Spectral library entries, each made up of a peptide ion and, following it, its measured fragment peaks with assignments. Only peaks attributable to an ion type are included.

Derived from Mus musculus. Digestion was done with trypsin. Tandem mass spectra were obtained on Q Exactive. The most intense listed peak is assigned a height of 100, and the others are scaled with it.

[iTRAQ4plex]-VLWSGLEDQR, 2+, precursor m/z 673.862
1. [101.071:3] <imm Q>
2. [145.108:60] <cleaved tag>
3. [158.092:9] <y1-17>
4. [159.092:9] <imm W>
5. [175.119:39] <y1>
6. [216.182:13] <a1>
7. [244.177:23] <b1>
8. [285.167:5] <y2-18>
9. [286.151:13] <y2-17>
10. [303.177:100] <y2>
11. [357.262:14] <b2>
12. [418.204:5] <y3>
13. [515.347:8] <a3>
14. [543.341:4] <b3>
15. [687.396:5] <b5>
16. [717.353:12] <y6>
17. [804.385:28] <y7>
18. [990.464:28] <y8>
19. [1103.548:30] <y9>
P(correct): 99%

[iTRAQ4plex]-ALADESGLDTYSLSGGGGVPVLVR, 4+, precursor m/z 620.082
1. [102.055:6] <imm E>
2. [136.076:54] <imm Y>
3. [145.108:17] <cleaved tag>
4. [175.119:31] <y1>
5. [202.083:4] <SGG internal>
6. [216.146:7] <b1>
7. [274.187:6] <y2>
8. [292.199:30] <y5^2+>
9. [310.213:8] <PVL internal>
10. [329.230:7] <b2>
11. [387.271:19] <y3>
12. [400.268:8] <b3>
13. [409.282:4] <VPVL internal>
14. [486.340:14] <y4>
15. [515.295:35] <b4>
16. [566.368:5] <y5-17>
17. [583.393:100] <y5>
18. [644.337:17] <b5>
19. [731.372:8] <b6>
20. [739.482:4] <y7>
21. [770.380:17] <b7-18>
22. [788.392:34] <b7>
23. [796.510:4] <y8>
24. [853.526:5] <y9>
25. [901.481:9] <b8>
26. [910.546:17] <y10>
27. [997.576:11] <y11>
28. [1016.499:13] <b9>
29. [1099.543:9] <b10-18>
30. [1117.552:5] <b10>
31. [1349.637:5] <b12-18>
P(correct): 99%

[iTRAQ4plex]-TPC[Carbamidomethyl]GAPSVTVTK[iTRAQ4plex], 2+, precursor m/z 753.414
1. [133.043:4] <imm C(cam)>
2. [145.109:45] <cleaved tag>
3. [157.097:3] <PS-28 internal>
4. [167.081:8] <PS-18 internal>
5. [169.097:3] <AP internal>
6. [173.128:3] <VT-28 internal>
7. [185.092:11] <PS internal>
8. [201.123:4] <VT internal>
9. [218.059:8] <C[Carbamidomethyl]G internal>
10. [218.161:100] <a1>
11. [230.096:18] <PC[Carbamidomethyl]-28 internal>
12. [246.157:44] <b1>
13. [258.090:27] <PC[Carbamidomethyl] internal>
14. [266.150:17] <PSV-18 internal>
15. [284.160:11] <PSV internal>
16. [289.096:17] <C[Carbamidomethyl]GA internal>
17. [291.215:58] <y1>
18. [315.112:60] <PC[Carbamidomethyl]G internal>
19. [374.250:6] <y2-18>
20. [385.208:16] <PSVT internal>
21. [386.149:60] <PC[Carbamidomethyl]GA internal>
22. [392.262:98] <y2>
23. [438.270:5] <y7^2+>
24. [475.247:5] <a3>
25. [483.201:3] <PC[Carbamidomethyl]GAP internal>
26. [484.275:5] <PSVTV internal>
27. [491.331:33] <y3>
28. [503.241:6] <b3>
29. [542.247:2] <b4-18>
30. [560.262:15] <b4>
31. [570.235:6] <PC[Carbamidomethyl]GAPS internal>
32. [574.368:6] <y4-18>
33. [592.379:55] <y4>
34. [603.302:9] <a5>
35. [613.289:3] <b5-18>
36. [631.299:22] <b5>
37. [691.447:15] <y5>
38. [760.471:3] <y6-18>
39. [778.479:10] <y6>
40. [797.376:4] <b7-18>
41. [815.386:3] <b7>
42. [857.520:12] <y7-18>
43. [875.532:82] <y7>
44. [896.437:2] <b8-18>
45. [946.570:7] <y8>
46. [997.489:3] <b9-18>
47. [1003.590:13] <y9>
48. [1163.618:8] <y10>
49. [1242.661:2] <y11-18>
50. [1260.674:20] <y11>
P(correct): 99%

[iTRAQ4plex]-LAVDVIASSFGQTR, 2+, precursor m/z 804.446
1. [120.081:81] <imm F>
2. [145.108:55] <cleaved tag>
3. [158.093:10] <y1-17>
4. [175.119:34] <y1>
5. [230.198:13] <a1>
6. [258.194:28] <b1>
7. [259.140:8] <y2-17>
8. [286.139:6] <AVD internal>
9. [329.231:34] <b2>
10. [399.224:8] <DVIA internal>
11. [400.304:17] <a3>
12. [428.299:24] <b3>
13. [543.326:100] <b4>
14. [642.395:24] <b5>
15. [695.346:7] <y6>
16. [782.380:17] <y7>
17. [853.417:43] <y8>
18. [966.500:45] <y9>
19. [1065.568:53] <y10>
20. [1180.597:42] <y11>
21. [1279.664:16] <y12>
22. [1350.700:29] <y13>
P(correct): 99%

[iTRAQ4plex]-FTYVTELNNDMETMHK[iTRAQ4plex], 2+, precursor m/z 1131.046
1. [110.071:22] <imm H>
2. [145.109:52] <cleaved tag>
3. [291.214:100] <y1>
4. [292.177:30] <b1>
5. [393.226:37] <b2>
6. [428.272:73] <y2>
7. [528.294:64] <a3>
8. [556.287:73] <b3>
9. [559.313:22] <y3>
10. [655.360:36] <b4>
11. [660.368:21] <y4>
12. [867.429:25] <b6-18>
13. [1112.578:22] <b8>
P(correct): 99%